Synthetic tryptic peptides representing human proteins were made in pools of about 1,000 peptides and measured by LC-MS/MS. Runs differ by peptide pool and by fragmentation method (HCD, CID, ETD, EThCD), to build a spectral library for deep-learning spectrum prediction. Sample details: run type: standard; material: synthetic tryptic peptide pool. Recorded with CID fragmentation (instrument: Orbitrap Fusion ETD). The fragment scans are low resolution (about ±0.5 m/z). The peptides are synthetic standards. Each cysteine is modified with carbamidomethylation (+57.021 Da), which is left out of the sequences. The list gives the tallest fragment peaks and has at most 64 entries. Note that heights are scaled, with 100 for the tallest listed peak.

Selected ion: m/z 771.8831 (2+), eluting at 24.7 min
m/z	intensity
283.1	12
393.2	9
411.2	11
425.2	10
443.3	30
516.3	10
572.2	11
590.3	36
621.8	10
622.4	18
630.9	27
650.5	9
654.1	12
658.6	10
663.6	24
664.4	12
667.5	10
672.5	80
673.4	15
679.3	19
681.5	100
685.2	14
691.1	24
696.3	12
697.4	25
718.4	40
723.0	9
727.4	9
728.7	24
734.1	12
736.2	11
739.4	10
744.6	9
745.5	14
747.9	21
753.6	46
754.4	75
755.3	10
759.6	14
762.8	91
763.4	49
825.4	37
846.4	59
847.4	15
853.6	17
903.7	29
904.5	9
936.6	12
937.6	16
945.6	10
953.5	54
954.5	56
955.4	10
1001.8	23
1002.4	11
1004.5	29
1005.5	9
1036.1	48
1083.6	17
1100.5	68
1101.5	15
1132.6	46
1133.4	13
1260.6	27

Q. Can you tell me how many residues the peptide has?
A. Length: 13 residues.

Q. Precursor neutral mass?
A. M = (m/z − 1.00728) × 2 = 1541.752 Da.

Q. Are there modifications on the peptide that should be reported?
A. No, none.

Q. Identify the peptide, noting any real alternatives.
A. KNTVFQQGTQQTY
Conf.: 99%

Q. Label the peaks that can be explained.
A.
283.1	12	y_2
393.2	9	y_3-H2O
411.2	11	y_3
425.2	10	b_4-H2O
443.3	30	b_4
516.3	10	?
572.2	11	?
590.3	36	b_5
621.8	10	?
622.4	18	?
630.9	27	?
650.5	9	?
654.1	12	?
658.6	10	?
663.6	24	?
664.4	12	?
667.5	10	?
672.5	80	?
673.4	15	?
679.3	19	y_6-H2O
681.5	100	b_12++
685.2	14	?
691.1	24	?
696.3	12	?
697.4	25	y_6
718.4	40	b_6
723.0	9	?
727.4	9	?
728.7	24	?
734.1	12	?
736.2	11	?
739.4	10	?
744.6	9	?
745.5	14	?
747.9	21	?
753.6	46	?
754.4	75	?
755.3	10	?
759.6	14	?
762.8	91	precursor-H2O++
763.4	49	?
825.4	37	y_7
846.4	59	b_7
847.4	15	b_7 M+1
853.6	17	?
903.7	29	?
904.5	9	?
936.6	12	?
937.6	16	?
945.6	10	?
953.5	54	y_8
954.5	56	?
955.4	10	?
1001.8	23	?
1002.4	11	?
1004.5	29	b_9
1005.5	9	b_9 M+1
1036.1	48	?
1083.6	17	?
1100.5	68	y_9
1101.5	15	y_9 M+1
1132.6	46	b_10
1133.4	13	b_10 M+1
1260.6	27	b_11

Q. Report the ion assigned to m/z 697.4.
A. That peak, m/z 697.4, is y_6: the last 6 residues (GTQQTY), charge 1+.

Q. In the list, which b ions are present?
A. b4, b5, b6, b7, b9, b10, b11 and b12.